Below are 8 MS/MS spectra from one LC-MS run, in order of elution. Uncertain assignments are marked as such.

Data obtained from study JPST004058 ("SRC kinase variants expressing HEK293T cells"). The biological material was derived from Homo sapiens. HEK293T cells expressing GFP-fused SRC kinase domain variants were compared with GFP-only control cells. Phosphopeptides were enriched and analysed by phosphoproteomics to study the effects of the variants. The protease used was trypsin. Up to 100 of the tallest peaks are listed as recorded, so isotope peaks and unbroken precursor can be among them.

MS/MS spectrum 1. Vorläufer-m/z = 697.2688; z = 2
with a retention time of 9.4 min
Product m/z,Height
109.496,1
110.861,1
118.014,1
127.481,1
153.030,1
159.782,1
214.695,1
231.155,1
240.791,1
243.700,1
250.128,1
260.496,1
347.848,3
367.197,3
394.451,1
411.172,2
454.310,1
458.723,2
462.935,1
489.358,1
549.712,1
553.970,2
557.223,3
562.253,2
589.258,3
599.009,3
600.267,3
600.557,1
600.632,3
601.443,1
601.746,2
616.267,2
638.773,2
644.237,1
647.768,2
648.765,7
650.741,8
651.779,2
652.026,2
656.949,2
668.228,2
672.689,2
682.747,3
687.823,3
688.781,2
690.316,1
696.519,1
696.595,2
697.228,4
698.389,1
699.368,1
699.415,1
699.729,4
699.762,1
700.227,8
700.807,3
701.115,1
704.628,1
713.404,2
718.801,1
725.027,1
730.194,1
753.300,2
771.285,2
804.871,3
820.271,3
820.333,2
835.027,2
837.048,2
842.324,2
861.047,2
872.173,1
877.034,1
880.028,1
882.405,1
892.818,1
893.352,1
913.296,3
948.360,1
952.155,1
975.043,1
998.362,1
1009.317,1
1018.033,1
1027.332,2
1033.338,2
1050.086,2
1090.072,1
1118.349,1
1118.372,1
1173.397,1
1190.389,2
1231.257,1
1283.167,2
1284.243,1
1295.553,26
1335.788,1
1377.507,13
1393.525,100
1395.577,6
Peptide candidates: {"RSNEET[Phospho]DDYGK": "85%"}
Mods: phosphorylation on T6
Bond coverage: 3 of 10
Ions assigned:
y(3): 367.197
b(5): 616.267
b(8)-H2O: 1009.317
b(8): 1027.332
b(9): 1190.389
prec: 1393.525

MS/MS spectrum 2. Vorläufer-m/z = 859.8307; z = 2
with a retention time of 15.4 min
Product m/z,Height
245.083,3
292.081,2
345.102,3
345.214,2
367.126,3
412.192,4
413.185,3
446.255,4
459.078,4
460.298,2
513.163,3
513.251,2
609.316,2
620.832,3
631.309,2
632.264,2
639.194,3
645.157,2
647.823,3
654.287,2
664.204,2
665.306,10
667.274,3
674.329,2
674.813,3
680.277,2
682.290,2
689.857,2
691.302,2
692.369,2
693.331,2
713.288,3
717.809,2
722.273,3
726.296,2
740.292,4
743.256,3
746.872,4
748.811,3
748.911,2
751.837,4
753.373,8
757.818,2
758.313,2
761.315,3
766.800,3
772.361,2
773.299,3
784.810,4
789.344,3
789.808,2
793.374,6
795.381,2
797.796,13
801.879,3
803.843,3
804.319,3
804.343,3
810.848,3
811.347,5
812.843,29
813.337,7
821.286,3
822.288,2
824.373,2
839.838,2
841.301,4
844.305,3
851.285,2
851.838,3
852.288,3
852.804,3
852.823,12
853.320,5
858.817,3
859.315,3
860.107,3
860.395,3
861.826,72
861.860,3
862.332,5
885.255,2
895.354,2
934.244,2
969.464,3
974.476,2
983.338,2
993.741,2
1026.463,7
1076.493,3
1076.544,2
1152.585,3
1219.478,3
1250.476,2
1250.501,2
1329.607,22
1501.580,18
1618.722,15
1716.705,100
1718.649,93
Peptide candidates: {"MC[Carbamidomethyl]S[Phospho]PSPDATSGTGSQR": "85%"}
Mods: carbamidomethylation on C2 and phosphorylation on S3
Bond coverage: 4 of 15
Ions assigned:
b(2): 292.081
b(3): 459.078
y(14)-H3PO4²⁺: 665.306
y(7)-H2O: 674.329
y(8): 793.374
prec-H3PO4²⁺: 810.848
prec-H3PO4²⁺ isotope: 811.347
y(11): 1076.493
y(14)-H3PO4: 1329.607
prec: 1718.649

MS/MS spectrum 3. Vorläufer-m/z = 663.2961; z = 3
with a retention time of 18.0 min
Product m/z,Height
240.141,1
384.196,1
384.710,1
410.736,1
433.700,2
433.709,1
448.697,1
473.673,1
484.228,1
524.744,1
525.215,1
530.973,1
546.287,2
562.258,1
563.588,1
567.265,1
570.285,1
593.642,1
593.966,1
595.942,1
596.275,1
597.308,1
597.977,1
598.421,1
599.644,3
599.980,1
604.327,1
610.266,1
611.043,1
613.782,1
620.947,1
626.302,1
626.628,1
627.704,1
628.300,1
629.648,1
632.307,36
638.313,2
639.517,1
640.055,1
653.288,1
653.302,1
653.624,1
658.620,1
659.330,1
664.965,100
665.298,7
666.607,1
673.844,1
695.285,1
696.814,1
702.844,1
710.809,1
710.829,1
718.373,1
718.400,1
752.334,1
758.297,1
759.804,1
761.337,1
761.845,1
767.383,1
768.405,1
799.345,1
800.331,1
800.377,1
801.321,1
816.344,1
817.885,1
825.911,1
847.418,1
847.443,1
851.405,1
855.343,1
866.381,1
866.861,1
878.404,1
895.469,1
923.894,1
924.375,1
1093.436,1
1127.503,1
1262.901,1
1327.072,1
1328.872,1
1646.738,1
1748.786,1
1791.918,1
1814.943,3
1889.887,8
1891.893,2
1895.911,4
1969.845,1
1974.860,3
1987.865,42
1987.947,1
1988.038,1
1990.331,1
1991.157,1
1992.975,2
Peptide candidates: {"SDQRENS[Phospho]PVQSIRS[Phospho]PK": "25%", "S[Phospho]DQRENSPVQSIRS[Phospho]PK": "25%", "SDQRENS[Phospho]PVQS[Phospho]IRSPK": "5%", "S[Phospho]DQRENSPVQS[Phospho]IRSPK": "5%"}
Ions assigned under the best match:
y(6)²⁺: 384.196
b(8)-H3PO4²⁺: 448.697
y(9)²⁺: 546.287
b(10)-H3PO4²⁺: 562.258
y(4): 567.265
y(14)³⁺: 595.942
y(14)³⁺ isotope: 596.275
y(6): 767.383
b(7)-H3PO4: 799.345
y(7)-NH3: 878.404
b(9): 1093.436
b(14)-H3PO4: 1646.738
prec: 1987.865

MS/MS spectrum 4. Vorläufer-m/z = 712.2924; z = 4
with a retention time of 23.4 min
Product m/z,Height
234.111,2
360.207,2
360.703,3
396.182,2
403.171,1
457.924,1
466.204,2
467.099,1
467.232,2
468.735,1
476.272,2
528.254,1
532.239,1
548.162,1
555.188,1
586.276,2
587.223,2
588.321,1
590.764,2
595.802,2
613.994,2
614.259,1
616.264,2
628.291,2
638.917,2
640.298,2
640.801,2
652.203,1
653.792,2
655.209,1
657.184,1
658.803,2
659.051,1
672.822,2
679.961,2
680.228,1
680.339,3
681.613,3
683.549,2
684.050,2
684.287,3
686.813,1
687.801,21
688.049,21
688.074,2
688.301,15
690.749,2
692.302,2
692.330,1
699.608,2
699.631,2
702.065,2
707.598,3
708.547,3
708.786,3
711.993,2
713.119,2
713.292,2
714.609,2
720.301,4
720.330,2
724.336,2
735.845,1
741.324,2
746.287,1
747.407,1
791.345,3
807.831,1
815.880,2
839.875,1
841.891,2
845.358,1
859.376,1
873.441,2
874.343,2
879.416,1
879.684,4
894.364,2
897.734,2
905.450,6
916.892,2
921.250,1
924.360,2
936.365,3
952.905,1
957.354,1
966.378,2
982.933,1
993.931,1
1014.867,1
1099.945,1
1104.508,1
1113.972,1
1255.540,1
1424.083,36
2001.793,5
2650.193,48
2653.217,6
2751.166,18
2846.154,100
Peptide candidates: {"RLPQDHADSC[Carbamidomethyl]VVS[Phospho]SDDEELS[Phospho]RDR": "45%", "RLPQDHADSC[Carbamidomethyl]VVS[Phospho]S[Phospho]DDEELSRDR": "20%", "RLPQDHADSC[Carbamidomethyl]VVSS[Phospho]DDEELS[Phospho]RDR": "20%"}
Ions assigned under the best match:
b(8)²⁺: 467.232
b(10)²⁺: 590.764
b(11)²⁺: 640.298
b(11)²⁺ isotope: 640.801
prec-H3PO4⁴⁺: 687.801
prec-H3PO4⁴⁺ isotope: 688.049
prec-H3PO4⁴⁺ 2nd isotope: 688.301
b(13)-H3PO4²⁺: 724.336
y(18)³⁺: 746.287
y(15)²⁺: 957.354
y(16)²⁺: 1014.867
y(17)-H3PO4: 2001.793
prec: 2846.154

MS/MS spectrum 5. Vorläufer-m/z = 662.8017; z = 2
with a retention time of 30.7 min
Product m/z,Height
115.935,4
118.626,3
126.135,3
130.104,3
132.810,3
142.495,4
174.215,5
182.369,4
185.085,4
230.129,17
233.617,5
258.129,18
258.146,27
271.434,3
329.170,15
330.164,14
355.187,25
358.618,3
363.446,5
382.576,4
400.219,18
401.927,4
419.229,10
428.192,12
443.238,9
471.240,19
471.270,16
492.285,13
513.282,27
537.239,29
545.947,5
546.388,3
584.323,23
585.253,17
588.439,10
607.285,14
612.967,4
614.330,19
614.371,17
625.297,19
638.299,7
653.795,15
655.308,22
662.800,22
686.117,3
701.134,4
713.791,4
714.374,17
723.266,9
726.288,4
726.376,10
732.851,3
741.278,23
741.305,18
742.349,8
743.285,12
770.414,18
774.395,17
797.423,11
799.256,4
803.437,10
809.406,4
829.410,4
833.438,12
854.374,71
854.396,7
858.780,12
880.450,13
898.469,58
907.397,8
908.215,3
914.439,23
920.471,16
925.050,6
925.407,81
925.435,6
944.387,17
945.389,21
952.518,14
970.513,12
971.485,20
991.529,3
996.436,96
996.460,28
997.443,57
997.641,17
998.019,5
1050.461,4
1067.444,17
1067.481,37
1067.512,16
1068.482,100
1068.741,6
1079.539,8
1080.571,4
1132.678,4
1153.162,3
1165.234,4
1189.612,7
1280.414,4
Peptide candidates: {"AWAAALENSS[Phospho]PK": "85%", "AWAAALENS[Phospho]SPK": "10%"}
Mods: phosphorylation on S10
Bond coverage: 6 of 11
Ions assigned under the best match:
a(2): 230.129
b(2): 258.129
y(4)-H3PO4: 400.219
b(5): 471.240
b(6): 584.323
prec-H2O²⁺: 653.795
prec²⁺: 662.800
y(6)-H2O: 723.266
y(6): 741.278
b(8)-H2O: 809.406
y(7): 854.374
y(9)-H3PO4: 898.469
y(8)-H2O: 907.397
b(9): 914.439
y(8): 925.407
y(9): 996.436
y(9) isotope: 997.443
y(10)-NH3: 1050.461
y(10): 1067.481

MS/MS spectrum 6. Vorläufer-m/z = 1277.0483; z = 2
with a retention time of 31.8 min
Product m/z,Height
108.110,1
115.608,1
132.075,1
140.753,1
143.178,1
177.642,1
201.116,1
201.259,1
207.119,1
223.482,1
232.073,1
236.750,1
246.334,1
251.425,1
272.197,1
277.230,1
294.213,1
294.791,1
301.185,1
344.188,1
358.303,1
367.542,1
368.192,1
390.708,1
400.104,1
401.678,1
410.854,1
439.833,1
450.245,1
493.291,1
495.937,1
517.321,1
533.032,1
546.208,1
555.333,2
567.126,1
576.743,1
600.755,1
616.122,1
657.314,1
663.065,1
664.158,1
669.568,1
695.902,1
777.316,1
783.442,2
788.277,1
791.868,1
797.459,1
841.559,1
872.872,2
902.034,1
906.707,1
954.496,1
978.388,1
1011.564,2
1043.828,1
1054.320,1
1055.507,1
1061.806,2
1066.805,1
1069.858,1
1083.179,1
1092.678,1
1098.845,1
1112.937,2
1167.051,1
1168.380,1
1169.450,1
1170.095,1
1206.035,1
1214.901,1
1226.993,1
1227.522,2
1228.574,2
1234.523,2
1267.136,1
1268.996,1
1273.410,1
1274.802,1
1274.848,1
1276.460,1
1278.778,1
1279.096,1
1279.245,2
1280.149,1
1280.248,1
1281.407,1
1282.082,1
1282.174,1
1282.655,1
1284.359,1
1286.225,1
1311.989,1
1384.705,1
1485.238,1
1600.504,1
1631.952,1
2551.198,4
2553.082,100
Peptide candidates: {"VADAKGDSES[Phospho]EEDEDLEVPVPSR": "30%", "VADAKGDS[Phospho]ESEEDEDLEVPVPSR": "30%"}
Ions assigned under the best match:
y(5): 555.333
b(12)-H3PO4²⁺: 600.755
b(7): 657.314
y(7): 783.442
y(14)-H3PO4²⁺: 791.868
y(9): 1011.564
b(11): 1169.450
y(22)²⁺: 1227.522
prec: 2553.082

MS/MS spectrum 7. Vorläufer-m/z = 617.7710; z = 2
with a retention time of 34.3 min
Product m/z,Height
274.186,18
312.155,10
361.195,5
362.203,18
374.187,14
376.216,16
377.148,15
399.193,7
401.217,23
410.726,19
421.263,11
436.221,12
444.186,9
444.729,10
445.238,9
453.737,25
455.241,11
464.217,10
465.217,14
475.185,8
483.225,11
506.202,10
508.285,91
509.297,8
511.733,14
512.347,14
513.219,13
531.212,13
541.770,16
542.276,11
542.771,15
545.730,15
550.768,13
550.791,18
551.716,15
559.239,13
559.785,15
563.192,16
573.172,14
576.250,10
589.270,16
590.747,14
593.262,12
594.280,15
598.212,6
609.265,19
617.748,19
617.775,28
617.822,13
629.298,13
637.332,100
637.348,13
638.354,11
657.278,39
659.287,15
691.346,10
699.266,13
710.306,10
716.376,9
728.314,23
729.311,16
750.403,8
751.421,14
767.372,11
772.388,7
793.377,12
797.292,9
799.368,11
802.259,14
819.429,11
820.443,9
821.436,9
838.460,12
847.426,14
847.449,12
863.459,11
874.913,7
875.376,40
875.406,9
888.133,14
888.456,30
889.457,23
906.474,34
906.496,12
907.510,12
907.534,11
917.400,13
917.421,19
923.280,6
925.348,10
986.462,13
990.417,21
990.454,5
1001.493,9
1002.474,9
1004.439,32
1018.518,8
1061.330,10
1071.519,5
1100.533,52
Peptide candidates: {"ETSS[Phospho]LESFVR": "90%", "ETS[Phospho]SLESFVR": "5%"}
Mods: phosphorylation on S4
Bond coverage: 7 of 9
Ions assigned under the best match:
y(2): 274.186
y(3): 421.263
y(8)-H3PO4²⁺: 453.737
y(4): 508.285
b(5): 598.212
prec-NH3²⁺: 609.265
prec²⁺: 617.775
y(5): 637.332
y(6): 750.403
y(7)-H3PO4: 819.429
y(8)-H3PO4: 906.474
y(7): 917.421
y(8): 1004.439

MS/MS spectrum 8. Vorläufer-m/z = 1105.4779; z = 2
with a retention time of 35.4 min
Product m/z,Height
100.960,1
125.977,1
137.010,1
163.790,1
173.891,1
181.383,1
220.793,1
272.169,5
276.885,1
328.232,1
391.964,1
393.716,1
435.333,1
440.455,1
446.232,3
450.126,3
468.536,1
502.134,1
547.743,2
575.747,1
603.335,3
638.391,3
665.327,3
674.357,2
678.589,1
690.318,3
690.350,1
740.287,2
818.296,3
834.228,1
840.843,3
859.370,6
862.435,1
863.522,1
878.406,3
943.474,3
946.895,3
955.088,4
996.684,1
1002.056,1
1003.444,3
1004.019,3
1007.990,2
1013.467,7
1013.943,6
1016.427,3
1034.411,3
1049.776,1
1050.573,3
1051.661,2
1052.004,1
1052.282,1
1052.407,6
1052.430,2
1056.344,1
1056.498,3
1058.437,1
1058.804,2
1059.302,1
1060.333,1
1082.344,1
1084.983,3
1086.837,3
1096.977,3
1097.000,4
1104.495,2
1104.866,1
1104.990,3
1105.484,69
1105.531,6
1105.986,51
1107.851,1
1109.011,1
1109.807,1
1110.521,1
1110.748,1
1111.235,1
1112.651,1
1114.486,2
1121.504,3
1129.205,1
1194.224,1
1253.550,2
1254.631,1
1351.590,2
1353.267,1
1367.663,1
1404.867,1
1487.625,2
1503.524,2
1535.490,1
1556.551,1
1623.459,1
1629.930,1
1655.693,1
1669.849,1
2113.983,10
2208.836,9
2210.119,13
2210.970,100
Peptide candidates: {"KGS[Phospho]PVSEIGWETPPPES[Phospho]PR": "45%", "KGSPVS[Phospho]EIGWETPPPES[Phospho]PR": "15%"}
Ions assigned under the best match:
y(2): 272.169
y(7): 859.370
y(8)-H3PO4: 862.435
b(8): 878.406
prec-H3PO4²⁺: 1056.498
prec-NH3²⁺: 1096.977
prec²⁺: 1105.484
prec²⁺ isotope: 1105.986
b(10): 1121.504
b(12): 1351.590